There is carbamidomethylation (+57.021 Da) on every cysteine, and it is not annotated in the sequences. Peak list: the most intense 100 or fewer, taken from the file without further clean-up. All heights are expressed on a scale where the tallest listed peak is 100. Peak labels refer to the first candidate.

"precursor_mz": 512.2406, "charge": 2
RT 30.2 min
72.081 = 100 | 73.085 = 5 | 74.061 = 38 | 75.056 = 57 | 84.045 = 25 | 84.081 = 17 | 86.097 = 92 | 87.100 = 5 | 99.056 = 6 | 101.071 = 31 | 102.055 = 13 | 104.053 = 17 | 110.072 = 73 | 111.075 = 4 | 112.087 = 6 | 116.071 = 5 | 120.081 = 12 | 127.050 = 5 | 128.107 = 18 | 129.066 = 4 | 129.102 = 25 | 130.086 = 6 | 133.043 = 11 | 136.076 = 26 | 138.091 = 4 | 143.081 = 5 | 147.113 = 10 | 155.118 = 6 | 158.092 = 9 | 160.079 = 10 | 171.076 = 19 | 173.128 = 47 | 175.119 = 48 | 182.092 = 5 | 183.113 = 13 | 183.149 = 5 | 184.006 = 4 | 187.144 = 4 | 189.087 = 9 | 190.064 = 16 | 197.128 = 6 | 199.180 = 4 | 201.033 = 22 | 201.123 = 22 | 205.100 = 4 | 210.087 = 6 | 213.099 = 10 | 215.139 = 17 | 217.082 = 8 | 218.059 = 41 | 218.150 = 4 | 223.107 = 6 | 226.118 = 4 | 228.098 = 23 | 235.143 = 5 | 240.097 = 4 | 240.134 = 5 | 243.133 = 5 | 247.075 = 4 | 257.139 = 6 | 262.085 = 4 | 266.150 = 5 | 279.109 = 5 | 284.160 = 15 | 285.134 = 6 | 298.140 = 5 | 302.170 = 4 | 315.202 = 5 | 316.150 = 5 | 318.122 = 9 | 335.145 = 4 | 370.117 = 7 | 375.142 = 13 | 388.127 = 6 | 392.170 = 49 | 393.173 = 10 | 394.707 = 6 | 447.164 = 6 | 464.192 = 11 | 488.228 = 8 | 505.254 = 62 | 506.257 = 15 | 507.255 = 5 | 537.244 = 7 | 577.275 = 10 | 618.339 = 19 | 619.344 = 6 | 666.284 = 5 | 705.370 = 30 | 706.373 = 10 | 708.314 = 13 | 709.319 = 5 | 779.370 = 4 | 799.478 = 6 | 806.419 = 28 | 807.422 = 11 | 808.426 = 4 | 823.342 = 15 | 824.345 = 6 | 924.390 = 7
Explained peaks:
- 74.061: T immonium
- 86.097: L/I immonium
- 87.100: L/I immonium iso1
- 112.087: R-NH3 immonium
- 133.043: C(cam) immonium
- 158.092: y1-NH3
- 175.119: y1
- 190.064: a2
- 218.059: b2
- 284.160: TSI-H2O internal
- 302.170: TSI internal
- 318.122: y2-NH3
- 375.142: y3-NH3
- 388.127: b4-H2O
- 392.170: y3
- 393.173: y3 iso1
- 394.707: y7-H2O++
- 488.228: y4-NH3
- 505.254: y4
- 506.257: y4 iso1
- 618.339: y5
- 619.344: y5 iso1
- 705.370: y6
- 706.373: y6 iso1
- 806.419: y7
- 807.422: y7 iso1
- 808.426: y7 iso2
Call: GCTSIIGCR
Estimated confidence: high
Elemental formula: C39H70N14O14S2
Calculated mass: 1022.4637 Da
Precursor mass error: +2.8 ppm
Explained intensity: 39%
Bond coverage: 6 of 8
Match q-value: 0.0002
Protein match: Testis expressed 101 (TEX101, A0AC11DZ41)
Position in protein: 221-229
Protein's organism: Ovis aries
Order taken from the database: G1-C2, G7-C8

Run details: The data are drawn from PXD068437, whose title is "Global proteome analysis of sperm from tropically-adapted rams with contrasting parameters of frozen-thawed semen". Biological source: Ovis aries. Sample conditions: strain: hair sheep. The digest was prepared with trypsin. Spectrometer: Q Exactive Plus.